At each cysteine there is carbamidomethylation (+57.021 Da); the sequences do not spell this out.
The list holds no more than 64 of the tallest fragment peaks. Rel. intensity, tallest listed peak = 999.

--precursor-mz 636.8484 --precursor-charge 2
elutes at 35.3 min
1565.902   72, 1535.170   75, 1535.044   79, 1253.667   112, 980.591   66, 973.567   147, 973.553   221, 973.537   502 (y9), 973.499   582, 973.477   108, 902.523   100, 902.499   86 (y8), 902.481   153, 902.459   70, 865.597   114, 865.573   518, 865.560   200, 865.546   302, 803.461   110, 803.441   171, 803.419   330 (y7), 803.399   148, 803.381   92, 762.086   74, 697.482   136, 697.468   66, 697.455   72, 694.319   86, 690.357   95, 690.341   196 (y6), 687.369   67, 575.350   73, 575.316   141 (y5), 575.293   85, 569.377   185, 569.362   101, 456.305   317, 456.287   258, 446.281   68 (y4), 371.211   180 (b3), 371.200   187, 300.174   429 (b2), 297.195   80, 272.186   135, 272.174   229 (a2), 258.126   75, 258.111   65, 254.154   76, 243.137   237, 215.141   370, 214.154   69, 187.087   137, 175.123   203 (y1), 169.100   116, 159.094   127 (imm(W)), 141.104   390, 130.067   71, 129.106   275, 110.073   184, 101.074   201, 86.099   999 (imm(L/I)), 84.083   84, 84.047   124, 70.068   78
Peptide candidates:
1) LWAVIDESALR	almost certain
Modifications: none; Elemental formula: C58H93N15O17; Calculated mass: 1271.6874 Da; Mass error: -4.0 ppm; Matched intensity: 30%; Bond coverage: 7 of 10; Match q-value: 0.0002; Neutral mass: 1271.682 Da; Residues the ladder does not order: L1-W2, S8-L10

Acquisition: The sample was prepared from Streptomyces globisporus. Streptomyces isolates from the rhizosphere of wild medicinal plants are screened for novel bioactive compounds, with shotgun proteomics used to support discovery and characterization. Isolates were grown in ISP-4 broth for three days and their intracellular proteins were profiled. The sample: material: mycelium; setting: rhizosphere isolate of wild medicinal plants; medium: ISP-4 broth; time: 3 days growth; extract: intracellular proteins, tryptic digest. Cleaved with trypsin. Measurements were performed with TripleTOF 5600 as the instrument.